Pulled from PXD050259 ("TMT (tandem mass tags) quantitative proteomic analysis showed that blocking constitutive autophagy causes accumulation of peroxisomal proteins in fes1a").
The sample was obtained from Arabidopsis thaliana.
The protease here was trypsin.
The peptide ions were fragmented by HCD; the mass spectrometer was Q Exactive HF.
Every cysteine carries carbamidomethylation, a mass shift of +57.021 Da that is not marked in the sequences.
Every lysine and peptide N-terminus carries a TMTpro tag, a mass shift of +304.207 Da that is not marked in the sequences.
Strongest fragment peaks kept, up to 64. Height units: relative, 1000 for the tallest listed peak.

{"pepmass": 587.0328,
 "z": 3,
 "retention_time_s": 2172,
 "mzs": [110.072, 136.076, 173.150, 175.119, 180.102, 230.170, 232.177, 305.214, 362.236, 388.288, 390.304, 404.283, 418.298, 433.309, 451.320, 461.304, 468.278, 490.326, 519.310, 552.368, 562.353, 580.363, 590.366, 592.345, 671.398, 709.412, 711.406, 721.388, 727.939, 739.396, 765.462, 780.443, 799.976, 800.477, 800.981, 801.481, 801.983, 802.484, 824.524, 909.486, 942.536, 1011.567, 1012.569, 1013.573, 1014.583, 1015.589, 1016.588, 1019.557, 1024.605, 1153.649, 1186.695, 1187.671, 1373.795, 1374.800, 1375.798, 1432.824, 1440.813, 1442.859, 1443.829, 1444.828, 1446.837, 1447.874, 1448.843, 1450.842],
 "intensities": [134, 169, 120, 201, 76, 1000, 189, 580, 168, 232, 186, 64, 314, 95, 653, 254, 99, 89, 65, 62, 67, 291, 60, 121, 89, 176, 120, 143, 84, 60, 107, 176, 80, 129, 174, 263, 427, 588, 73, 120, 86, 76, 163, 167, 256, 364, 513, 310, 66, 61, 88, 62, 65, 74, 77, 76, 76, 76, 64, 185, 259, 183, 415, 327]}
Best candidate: IKEAEEK (95%)
Mods: only the fixed ones; Formula: C60[13C]21H138N12[15N]6O23; Calculated mass: 1758.0709 Da; Explained intensity: 24%; Order not fixed by the main ion series: none
Matched peaks:
451.320	y(1)
305.214	cleaved tag
418.298	b(1)
580.363	y(2)
390.304	a(1)
709.412	y(3)
780.443	y(4)
909.486	y(5)
433.309	y(1)-18
671.398	y(6)(2+)
490.326	b(3)(2+)
562.353	y(2)-18
590.366	b(5)(2+)